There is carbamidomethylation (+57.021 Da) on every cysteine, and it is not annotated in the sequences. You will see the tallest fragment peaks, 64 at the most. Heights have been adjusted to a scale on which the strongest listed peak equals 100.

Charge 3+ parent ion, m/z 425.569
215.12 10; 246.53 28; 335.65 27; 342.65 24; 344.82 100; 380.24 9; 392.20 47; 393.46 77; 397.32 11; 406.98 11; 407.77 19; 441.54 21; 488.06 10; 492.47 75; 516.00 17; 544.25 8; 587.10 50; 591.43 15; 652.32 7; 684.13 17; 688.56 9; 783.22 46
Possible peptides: {"MIAAEAPVVFAR": "99%"}
Elemental formula: C58H95N15O15S
Cleavages seen: 6 of 11
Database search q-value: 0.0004
Peak identities: y(3)+ at 393.46, y(4)+ at 492.47, y(5)+ at 591.43, y(6)+ at 688.56, y(6)++ at 344.82, y(7)++ at 380.24, y(10)++ at 516.00, b(6)+ at 587.10, b(7)++ at 342.65, b(8)++ at 392.20

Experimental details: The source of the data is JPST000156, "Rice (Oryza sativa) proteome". The sample originates from Oryza sativa. Sample conditions: material: undifferentiated cultured cells; extract: tryptic digest. Cleaved with trypsin. Spectrometer: LTQ Orbitrap. Fragment m/z values are accurate only to about 0.5.